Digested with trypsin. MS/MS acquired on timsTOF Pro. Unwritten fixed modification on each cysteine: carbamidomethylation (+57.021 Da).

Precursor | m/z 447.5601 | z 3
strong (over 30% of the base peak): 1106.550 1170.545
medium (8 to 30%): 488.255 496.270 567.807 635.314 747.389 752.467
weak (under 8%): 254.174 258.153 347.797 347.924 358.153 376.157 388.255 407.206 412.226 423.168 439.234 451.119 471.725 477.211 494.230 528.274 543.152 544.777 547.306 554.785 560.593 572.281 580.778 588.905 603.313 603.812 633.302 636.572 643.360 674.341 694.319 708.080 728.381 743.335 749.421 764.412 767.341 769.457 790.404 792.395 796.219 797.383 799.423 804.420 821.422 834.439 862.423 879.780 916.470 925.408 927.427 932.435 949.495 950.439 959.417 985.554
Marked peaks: 494.230 [y4]; 407.206 [y6^2+]; 471.725 [y7^2+]; 1170.545 [y9]; 635.314 [y10^2+]; 528.274 [b5]; 258.153 [y2-CH4SO]; 477.211 [y4-NH3]; 633.302 [y5-NH3]; 925.408 [y7-NH3]; 1106.550 [y9-CH4SO]; 603.313 [y10-CH4SO^2+]
Likeliest peptide: AVDLEYRTAM(+15.99)R 95%
Modified residues: oxidation on M10; Molecular formula: C56H93N17O19S; Monoisotopic mass: 1339.6554 Da; Precursor mass error: +2.3 ppm; Share of listed intensity explained: 45%; Bonds covered: 5 of 10; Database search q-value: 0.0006; Measured neutral mass: 1339.658 Da; Stretches of unproven order: D3-L4, Y6-R7, T8-R11